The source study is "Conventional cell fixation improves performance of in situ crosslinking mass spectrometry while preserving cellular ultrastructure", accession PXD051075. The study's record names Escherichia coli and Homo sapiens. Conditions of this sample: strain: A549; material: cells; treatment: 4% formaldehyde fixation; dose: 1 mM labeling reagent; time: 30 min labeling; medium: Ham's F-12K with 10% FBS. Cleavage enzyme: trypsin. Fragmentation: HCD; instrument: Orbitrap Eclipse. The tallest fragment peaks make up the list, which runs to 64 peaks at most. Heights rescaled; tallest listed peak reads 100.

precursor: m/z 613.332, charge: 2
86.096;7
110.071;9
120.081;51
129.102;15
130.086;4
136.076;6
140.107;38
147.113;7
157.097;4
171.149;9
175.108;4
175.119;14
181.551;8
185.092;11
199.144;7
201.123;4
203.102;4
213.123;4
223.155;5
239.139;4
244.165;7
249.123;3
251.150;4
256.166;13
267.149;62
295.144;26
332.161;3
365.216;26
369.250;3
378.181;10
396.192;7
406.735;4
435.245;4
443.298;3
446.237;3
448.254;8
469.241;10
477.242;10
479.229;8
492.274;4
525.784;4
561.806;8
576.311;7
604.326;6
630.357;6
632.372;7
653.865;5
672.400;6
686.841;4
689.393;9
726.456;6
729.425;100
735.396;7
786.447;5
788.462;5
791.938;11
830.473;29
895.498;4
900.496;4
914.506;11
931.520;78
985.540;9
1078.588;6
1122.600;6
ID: FFTTPSK(+56.03)SVR
Estimated probability: 90%
Theoretical neutral mass: 1224.6503 Da; Bond coverage: 6 of 9; Protein: Ribosomal L1 domain-containing protein 1 (RSL1D1, O76021); Residues: 462-471; Protein's organism: Homo sapiens; Neutral mass: 1224.649 Da
Marked peaks:
86.096;7 <unassigned>
110.071;9 <unassigned>
120.081;51 <immonium F>
129.102;15 <unassigned>
130.086;4 <unassigned>
136.076;6 <unassigned>
140.107;38 <unassigned>
147.113;7 <unassigned>
157.097;4 <int(PS-CO)>
171.149;9 <unassigned>
175.108;4 <int(TT-CO)>
175.119;14 <y1>
181.551;8 <unassigned>
185.092;11 <int(PS)>
199.144;7 <unassigned>
201.123;4 <unassigned>
203.102;4 <int(TT)>
213.123;4 <unassigned>
223.155;5 <unassigned>
239.139;4 <unassigned>
244.165;7 <unassigned>
249.123;3 <int(FT)>
251.150;4 <unassigned>
256.166;13 <unassigned>
267.149;62 <a2>
295.144;26 <b2>
332.161;3 <unassigned>
365.216;26 <y6^2+>
369.250;3 <unassigned>
378.181;10 <b3-H2O>
396.192;7 <b3>
406.735;4 <y7-H2O^2+>
435.245;4 <unassigned>
443.298;3 <unassigned>
446.237;3 <unassigned>
448.254;8 <unassigned>
469.241;10 <unassigned>
477.242;10 <unassigned>
479.229;8 <b4-H2O>
492.274;4 <unassigned>
525.784;4 <unassigned>
561.806;8 <unassigned>
576.311;7 <unassigned>
604.326;6 <p-H2O^2+>
630.357;6 <unassigned>
632.372;7 <y5>
653.865;5 <unassigned>
672.400;6 <unassigned>
686.841;4 <unassigned>
689.393;9 <unassigned>
726.456;6 <unassigned>
729.425;100 <y6>
735.396;7 <unassigned>
786.447;5 <unassigned>
788.462;5 <unassigned>
791.938;11 <unassigned>
830.473;29 <y7>
895.498;4 <unassigned>
900.496;4 <unassigned>
914.506;11 <unassigned>
931.520;78 <y8>
985.540;9 <unassigned>
1078.588;6 <y9>
1122.600;6 <unassigned>